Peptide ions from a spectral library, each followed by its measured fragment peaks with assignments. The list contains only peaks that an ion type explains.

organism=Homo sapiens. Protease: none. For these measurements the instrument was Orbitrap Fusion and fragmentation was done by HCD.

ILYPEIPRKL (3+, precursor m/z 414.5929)
86.096 999 Imm-L/I
102.055 20 Imm-E
132.102 45 y1
136.076 305 Imm-Y
199.108 115 int. PE-28
199.181 344 a2
227.103 209 int. PE
227.176 209 b2
233.128 52 int. YP-28
249.160 74 int. LY-28
254.161 45 int. PR
260.197 29 y2
261.123 39 int. YP
277.155 19 int. LY
313.721 26 y5(2+)
340.187 50 int. PEI
382.256 39 int. PRK
390.168 34 int. YPE
399.272 22 y3-17
426.769 511 y7(2+)
496.325 52 y4-17
508.301 947 y8(2+)
513.351 395 y4
564.843 258 y9(2+)
616.335 26 b5
626.435 226 y5
721.437 16 int. PEIPRK
737.466 25 y6-18
755.477 255 y6
852.530 267 y7
Reliability: 99%

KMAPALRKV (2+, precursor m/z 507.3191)
84.081 999 Imm-K-17
86.096 68 Imm-L/I
101.107 91 a1
104.053 40 Imm-M
141.102 78 int. AP-28
157.133 21 int. AL-28
169.097 126 int. AP
185.129 26 int. AL
228.170 27 y2-18
240.134 53 int. APA
242.132 32 b2-18
243.116 41 b2-17
246.181 35 y2
260.143 61 b2
282.182 36 int. PAL
300.139 19 int. MAP
313.169 43 b3-18
331.180 99 b3
342.231 54 y6(2+)
377.752 25 y7(2+)
385.256 42 y3-17
402.283 35 y3
438.283 36 int. PALR
443.270 26 y8(2+)
448.783 15 b8(2+)
498.806 73 precursor-17(2+)
515.367 58 y4
566.378 41 int. PALRK
586.405 84 y5
666.429 53 y6-17
683.456 649 y6
737.469 27 y7-17
754.493 605 y7
768.455 27 b7
868.505 25 y8-17
885.534 480 y8
Reliability: 99%